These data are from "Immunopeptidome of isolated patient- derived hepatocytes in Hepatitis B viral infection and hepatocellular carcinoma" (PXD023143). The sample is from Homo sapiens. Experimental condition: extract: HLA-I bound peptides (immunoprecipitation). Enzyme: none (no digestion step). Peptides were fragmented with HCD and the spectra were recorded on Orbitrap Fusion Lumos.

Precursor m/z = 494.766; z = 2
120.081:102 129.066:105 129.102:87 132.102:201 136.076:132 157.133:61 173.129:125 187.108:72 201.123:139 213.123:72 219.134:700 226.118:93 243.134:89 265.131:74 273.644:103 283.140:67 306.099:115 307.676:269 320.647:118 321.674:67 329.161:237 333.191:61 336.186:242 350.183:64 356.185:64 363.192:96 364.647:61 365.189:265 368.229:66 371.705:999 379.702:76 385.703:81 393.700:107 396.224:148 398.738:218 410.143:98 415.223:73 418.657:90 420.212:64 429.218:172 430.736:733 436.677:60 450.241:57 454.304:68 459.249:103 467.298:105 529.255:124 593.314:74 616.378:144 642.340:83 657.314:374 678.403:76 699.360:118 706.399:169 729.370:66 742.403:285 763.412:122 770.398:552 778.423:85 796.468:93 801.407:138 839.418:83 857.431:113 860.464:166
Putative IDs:
* AGPM(+15.99)RQISL [confident]
Modified residues: oxidation on M4
Formula: C41H73N13O13S
Explained intensity: 55%
Bond coverage: 8 of 8
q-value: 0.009
Order not fixed by the main ion series: none
Labelled peaks:
120.081 102 unknown
129.066 105 b_2
129.102 87 unknown
132.102 201 y_1
136.076 132 unknown
157.133 61 unknown
173.129 125 unknown
187.108 72 unknown
201.123 139 y_2-H2O
213.123 72 unknown
219.134 700 y_2
226.118 93 b_3
243.134 89 unknown
265.131 74 b_5++
273.644 103 unknown
283.140 67 unknown
306.099 115 unknown
307.676 269 unknown
320.647 118 b_6-NH3++
321.674 67 unknown
329.161 237 b_6++
333.191 61 unknown
336.186 242 unknown
350.183 64 unknown
356.185 64 unknown
363.192 96 unknown
364.647 61 unknown
365.189 265 unknown
368.229 66 unknown
371.705 999 unknown
379.702 76 unknown
385.703 81 b_7++
393.700 107 unknown
396.224 148 unknown
398.738 218 y_7-CH4SO++
410.143 98 unknown
415.223 73 unknown
418.657 90 unknown
420.212 64 b_8-H2O++
429.218 172 b_8++
430.736 733 y_7++
436.677 60 unknown
450.241 57 y_8-H2O++
454.304 68 unknown
459.249 103 y_8++
467.298 105 unknown
529.255 124 b_5
593.314 74 b_6-CH4SO
616.378 144 y_5
642.340 83 internal-PM(+15.99)RQI
657.314 374 b_6
678.403 76 unknown
699.360 118 unknown
706.399 169 b_7-CH4SO
729.370 66 internal-PM(+15.99)RQIS
742.403 285 a_7
763.412 122 y_6
770.398 552 b_7
778.423 85 unknown
796.468 93 y_7-CH4SO
801.407 138 unknown
839.418 83 b_8-H2O
857.431 113 b_8
860.464 166 y_7